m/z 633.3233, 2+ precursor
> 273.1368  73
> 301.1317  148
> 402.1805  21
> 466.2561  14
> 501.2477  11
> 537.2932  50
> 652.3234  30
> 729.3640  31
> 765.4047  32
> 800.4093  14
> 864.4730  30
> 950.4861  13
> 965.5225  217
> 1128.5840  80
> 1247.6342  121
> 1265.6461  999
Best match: HYTVIDAPGHR, firm
Error: +0.6 ppm
Backbone bonds with an ion: 7 of 10
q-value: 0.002
Protein: Elongation factor 1 alpha-like protein (C1K9U9)
Location: 77-87
Measured neutral mass: 1264.632 Da
Specificity: one end was not made by the enzyme
Stretches of unproven order: P8-R11
Assignments: precursor+ = 1265.6461 | y9+ = 965.5225 | b2+ = 301.1317 | y10+ = 1128.5840 | a2+ = 273.1368 | y5+ = 537.2932 | y7+ = 765.4047 | b6+ = 729.3640 | y6+ = 652.3234 | y8+ = 864.4730 | b3+ = 402.1805 | b7+ = 800.4093 | y4+ = 466.2561 | b4+ = 501.2477

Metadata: Material from Diplonema papillatum was analysed. Sample details: strain: ATCC 50162; material: cells; medium: ocean salt medium with 1% horse serum and 0.04% yeast extract; time: late exponential phase. The protease here was trypsin. Spectra were acquired on LTQ Orbitrap Elite. The software merged each recognised isotope cluster into one peak at charge 1.